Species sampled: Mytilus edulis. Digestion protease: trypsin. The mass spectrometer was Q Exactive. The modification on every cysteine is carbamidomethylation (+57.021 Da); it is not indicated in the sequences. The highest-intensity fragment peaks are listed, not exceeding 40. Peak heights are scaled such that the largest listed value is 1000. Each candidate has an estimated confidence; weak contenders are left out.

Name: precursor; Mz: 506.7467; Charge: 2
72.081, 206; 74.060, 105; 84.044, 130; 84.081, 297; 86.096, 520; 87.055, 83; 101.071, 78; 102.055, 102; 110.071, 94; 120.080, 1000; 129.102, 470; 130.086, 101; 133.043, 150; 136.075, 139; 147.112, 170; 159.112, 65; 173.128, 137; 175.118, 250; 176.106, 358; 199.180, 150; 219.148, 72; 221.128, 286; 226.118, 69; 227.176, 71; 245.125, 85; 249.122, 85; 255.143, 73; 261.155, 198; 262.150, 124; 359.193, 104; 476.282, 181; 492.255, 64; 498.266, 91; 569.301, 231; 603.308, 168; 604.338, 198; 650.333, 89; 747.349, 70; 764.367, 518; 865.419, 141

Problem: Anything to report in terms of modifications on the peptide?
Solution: Nope.

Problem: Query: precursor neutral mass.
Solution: First m/z − 1.00728, then × 2: 1011.479 Da.

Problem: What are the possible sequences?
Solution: FTNSAMVSR [very high, 99%]

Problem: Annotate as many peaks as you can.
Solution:
  72.081 Imm-V
  74.060 Imm-T
  87.055 Imm-N
  120.080 Imm-F
  175.118 y1
  221.128 a2
  245.125 y2-NH3
  249.122 b2
  262.150 y2
  492.255 y4
  747.349 y7-NH3
  764.367 y7
  865.419 y8

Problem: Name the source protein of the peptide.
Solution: 1-phosphatidylinositol 4-kinase (MEDL_59695, A0A8S3UPF6), residues 544 to 552; the same sequence is also encoded elsewhere (other genes: 1).

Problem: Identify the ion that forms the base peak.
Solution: m/z 120.080 is due to Imm-F, that is, the immonium ion of phenylalanine.

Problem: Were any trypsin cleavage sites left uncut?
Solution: The peptide contains none.